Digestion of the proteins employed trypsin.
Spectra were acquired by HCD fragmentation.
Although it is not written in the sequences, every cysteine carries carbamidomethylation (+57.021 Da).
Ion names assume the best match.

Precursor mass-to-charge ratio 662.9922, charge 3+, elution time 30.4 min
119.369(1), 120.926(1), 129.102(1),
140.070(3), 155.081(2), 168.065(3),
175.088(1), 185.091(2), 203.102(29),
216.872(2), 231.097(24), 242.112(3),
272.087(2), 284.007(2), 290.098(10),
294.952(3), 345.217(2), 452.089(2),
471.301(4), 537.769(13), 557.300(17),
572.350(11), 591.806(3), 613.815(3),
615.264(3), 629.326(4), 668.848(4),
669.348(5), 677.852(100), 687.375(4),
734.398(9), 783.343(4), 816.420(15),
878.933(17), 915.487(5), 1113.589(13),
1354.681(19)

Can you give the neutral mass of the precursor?
Take the m/z, subtract 1.00728, multiply what remains by 3, and you get 1985.955 Da.

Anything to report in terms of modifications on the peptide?
No modification to report.

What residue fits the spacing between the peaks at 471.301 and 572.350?
The difference is 101.049, which corresponds to threonine (T), residue mass 101.048.

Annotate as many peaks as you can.
471.30 y4, 572.35 y5 +T, 687.38 y6 +D, 816.42 y7 +E, 915.49 y8 +V, 1113.59 y10 +PT, 557.30 y10++, 629.33 y12++ +GS, 1354.68 y13 +P, 677.85 y13++, 734.40 y14++ +L, 878.93 y17++ +SDS, 231.10 b2 +TE, 129.10 y1-H2O, 591.81 y11-H2O++, 668.85 y13-H2O++, 669.35 y13-NH3++, 615.26 b6-H2O, 203.10 a2, 155.08 int(PG), 185.09 int(SP), 242.11 int(PGS), 272.09 int(SDS-H2O), 290.10 int(SDS)

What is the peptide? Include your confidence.
TESDSLPGSPTVEDTPRAK [near certain, 99%]

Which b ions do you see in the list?
b2.

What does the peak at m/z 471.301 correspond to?
That's y4 at m/z 471.301, in other words the last 4 residues (PRAK), charge 1+.

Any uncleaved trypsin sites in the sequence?
1 skipped, after R17.

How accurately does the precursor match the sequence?
The error is +0.3 ppm, given a calculated m/z of 662.9920.